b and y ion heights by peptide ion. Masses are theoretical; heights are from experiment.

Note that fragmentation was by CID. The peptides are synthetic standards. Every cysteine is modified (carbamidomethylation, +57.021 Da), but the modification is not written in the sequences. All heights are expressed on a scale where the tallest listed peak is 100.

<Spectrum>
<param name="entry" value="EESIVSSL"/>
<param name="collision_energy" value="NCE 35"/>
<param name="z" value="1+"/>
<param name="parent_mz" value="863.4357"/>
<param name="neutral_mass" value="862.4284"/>
<mass_to_charge>259.092 306.166 346.124 405.234 459.209 518.318 558.277 605.350 645.309 732.341</mass_to_charge>
<ab>7 3 17 22 28 12 100 19 47 64</ab>
<label>"b2+" "y3+" "b3+" "y4+" "b4+" "y5+" "b5+" "y6+" "b6+" "b7+"</label>
</Spectrum>

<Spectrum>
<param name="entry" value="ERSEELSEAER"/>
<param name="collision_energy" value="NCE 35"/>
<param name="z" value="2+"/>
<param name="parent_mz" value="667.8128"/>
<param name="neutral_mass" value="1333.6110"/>
<mass_to_charge>286.151 304.162 373.183 375.199 502.226 504.241 591.273 603.291 631.268 704.357 744.352 831.384 833.400 960.427 962.443 1031.464 1049.475 1160.507</mass_to_charge>
<ab>5 2 2 20 10 4 16 100 13 23 6 6 19 22 6 12 22 19</ab>
<label>"b2+" "y2+" "b3+" "y3+" "b4+" "y4+" "y5+" "y10++" "b5+" "y6+" "b6+" "b7+" "y7+" "b8+" "y8+" "b9+" "y9+" "b10+"</label>
</Spectrum>

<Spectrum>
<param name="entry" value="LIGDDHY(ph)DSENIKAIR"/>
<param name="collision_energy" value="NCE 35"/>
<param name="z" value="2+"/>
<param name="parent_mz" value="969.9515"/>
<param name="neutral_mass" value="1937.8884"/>
<mass_to_charge>288.203 359.240 399.224 487.335 514.251 523.285 600.419 644.800 651.310 670.246 713.330 714.462 726.788 770.843 790.835 826.354 828.357 843.505 856.867 882.896 894.339 913.409 930.537 1009.366 1045.564 1096.398 1225.441 1288.593 1339.484 1425.652 1452.568 1540.679 1580.663 1651.700 1712.728 1764.784</mass_to_charge>
<ab>5 22 2 26 7 2 10 8 16 2 68 35 2 70 2 5 11 16 82 2 24 20 100 37 35 4 12 29 14 21 18 3 9 2 4 13</ab>
<label>"y2+" "y3+" "b4+" "y4+" "b5+" "y9++" "y5+" "y10++" "b6+" "b11++" "y11++" "y6+" "b12++" "y12++" "b13++" "b14++" "y13++" "y7+" "y14++" "b15++" "b7+" "y15++" "y8+" "b8+" "y9+" "b9+" "b10+" "y10+" "b11+" "y11+" "b12+" "y12+" "b13+" "b14+" "y14+" "b15+"</label>
</Spectrum>

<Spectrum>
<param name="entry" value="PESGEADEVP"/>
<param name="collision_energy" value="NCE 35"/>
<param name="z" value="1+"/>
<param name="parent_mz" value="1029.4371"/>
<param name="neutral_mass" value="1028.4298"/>
<mass_to_charge>500.199 571.236 686.263 815.305 914.374</mass_to_charge>
<ab>5 7 13 10 100</ab>
<label>"b5+" "b6+" "b7+" "b8+" "b9+"</label>
</Spectrum>

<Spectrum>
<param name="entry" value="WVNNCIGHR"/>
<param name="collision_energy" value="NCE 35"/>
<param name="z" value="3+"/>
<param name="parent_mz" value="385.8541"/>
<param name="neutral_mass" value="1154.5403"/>
<mass_to_charge>175.119 185.103 241.645 286.155 312.178 321.661 369.199 378.682 435.704 482.283 485.238 491.222 514.241 642.314 674.271</mass_to_charge>
<ab>4 4 8 13 4 2 61 9 100 12 67 1 6 1 7</ab>
<label>"y1+" "y3++" "y4++" "b2+" "y2+" "y5++" "y3+" "y6++" "y7++" "y4+" "y8++" "b8++" "b4+" "y5+" "b5+"</label>
</Spectrum>